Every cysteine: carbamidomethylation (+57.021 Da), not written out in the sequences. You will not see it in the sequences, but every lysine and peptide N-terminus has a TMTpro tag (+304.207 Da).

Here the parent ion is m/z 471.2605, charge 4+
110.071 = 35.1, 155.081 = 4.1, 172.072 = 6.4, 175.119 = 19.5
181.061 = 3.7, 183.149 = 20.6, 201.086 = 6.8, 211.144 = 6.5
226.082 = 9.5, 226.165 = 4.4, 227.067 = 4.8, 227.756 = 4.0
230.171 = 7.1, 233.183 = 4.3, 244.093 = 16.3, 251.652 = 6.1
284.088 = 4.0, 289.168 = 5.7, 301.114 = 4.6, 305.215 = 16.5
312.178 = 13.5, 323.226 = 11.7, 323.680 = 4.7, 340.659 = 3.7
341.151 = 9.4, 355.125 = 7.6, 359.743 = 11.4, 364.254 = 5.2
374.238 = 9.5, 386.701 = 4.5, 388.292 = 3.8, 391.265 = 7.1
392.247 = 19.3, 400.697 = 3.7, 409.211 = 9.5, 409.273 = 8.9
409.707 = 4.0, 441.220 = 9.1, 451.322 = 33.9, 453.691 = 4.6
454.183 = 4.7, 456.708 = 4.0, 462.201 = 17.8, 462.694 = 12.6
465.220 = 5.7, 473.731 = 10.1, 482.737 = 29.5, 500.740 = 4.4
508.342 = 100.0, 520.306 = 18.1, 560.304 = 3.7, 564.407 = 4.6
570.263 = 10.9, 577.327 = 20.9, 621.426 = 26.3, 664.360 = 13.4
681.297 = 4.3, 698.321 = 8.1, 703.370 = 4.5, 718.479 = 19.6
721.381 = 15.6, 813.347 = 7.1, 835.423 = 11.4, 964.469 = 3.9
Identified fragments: 451.322 (y1); 226.165 (y1++); 508.342 (y2); 621.426 (y3); 718.479 (y4); 359.743 (y4++); 392.247 (b1); 520.306 (b2); 577.327 (b3); 664.360 (b4); 721.381 (b5); 835.423 (b6); 964.469 (b7); 560.304 (b3-NH3); 703.370 (b5-H2O); 364.254 (a1); 172.072 (internal GN); 183.149 (internal PL-CO); 201.086 (internal EA); 211.144 (internal PL); 226.082 (internal NE-H2O); 244.093 (internal NE); 301.114 (internal GNE); 305.215 (cleaved tag)
Potential peptides:
#1 SQGSGNEAEPLGK (0.99)
Molecular formula: C67[13C]14H134N18[15N]4O28
Calculated monoisotopic mass: 1881.0089 Da
Precursor mass error: +2.1 ppm
Explained intensity: 54%
Cleavages seen: 11 of 12
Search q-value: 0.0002
Protein: SPATS2-like protein (SPATS2L, Q9NUQ6)
Residues: 452-464
Species: Homo sapiens
Neutral mass: 1881.013 Da
Order not fixed by the main ion series: A8-E9

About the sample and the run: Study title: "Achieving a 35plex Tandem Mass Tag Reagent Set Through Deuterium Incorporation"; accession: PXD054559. Biological source: Homo sapiens. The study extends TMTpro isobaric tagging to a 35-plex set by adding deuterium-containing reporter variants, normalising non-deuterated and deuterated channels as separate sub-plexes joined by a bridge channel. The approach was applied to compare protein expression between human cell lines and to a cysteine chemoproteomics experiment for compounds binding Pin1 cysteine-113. The digestion used trypsin. The technique used to fragment the peptides was HCD.